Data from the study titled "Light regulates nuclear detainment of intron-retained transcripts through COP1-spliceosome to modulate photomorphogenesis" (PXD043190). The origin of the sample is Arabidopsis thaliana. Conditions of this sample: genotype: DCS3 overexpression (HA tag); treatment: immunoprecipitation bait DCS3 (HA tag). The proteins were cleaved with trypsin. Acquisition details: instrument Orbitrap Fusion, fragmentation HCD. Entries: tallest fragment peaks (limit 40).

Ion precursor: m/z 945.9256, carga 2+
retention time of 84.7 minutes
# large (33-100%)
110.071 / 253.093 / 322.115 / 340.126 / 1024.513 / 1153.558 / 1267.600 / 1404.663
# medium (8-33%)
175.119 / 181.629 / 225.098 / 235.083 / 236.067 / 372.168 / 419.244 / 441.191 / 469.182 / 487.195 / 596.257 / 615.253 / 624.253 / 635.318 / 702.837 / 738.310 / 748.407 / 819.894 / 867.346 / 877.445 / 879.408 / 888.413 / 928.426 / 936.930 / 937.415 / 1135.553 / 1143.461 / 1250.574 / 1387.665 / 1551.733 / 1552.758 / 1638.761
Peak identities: 175.119: y1 +R, 419.244: y3 +ML, 635.318: y5 +SE, 748.407: y6 +I, 877.445: y7 +E, 1024.513: y8 +F, 1153.558: y9 +E, 1267.600: y10 +N, 1404.663: y11 +H, 702.837: y11++, 1551.733: y12 +F, 1638.761: y13 +S, 888.413: y14++ +H, 253.093: b2 +DH, 340.126: b3 +S, 487.195: b4 +F, 624.253: b5 +H, 867.346: b7 +NE, 1143.461: b9 +FE, 1135.553: y9-H2O, 1250.574: y10-NH3, 879.408: y14-H2O++, 235.083: b2-H2O, 322.115: b3-H2O, 469.182: b4-H2O, 225.098: a2, 596.257: a5, 936.930: precursor-H2O++, 937.415: precursor-NH3++, 372.168: internal HSF, 110.071: H immonium
Candidate: DHSFHNEFEISEMLR
Reliability: 99%
Could also be: none found
Modified residues: none
Molecular formula: C82H119N23O27S
Theoretical neutral mass: 1889.8366 Da
Matched intensity: 89%
Bonds covered: 12 of 14
Precursor neutral mass: 1889.837 Da
Order not fixed by the main ion series: S11-E12, M13-L14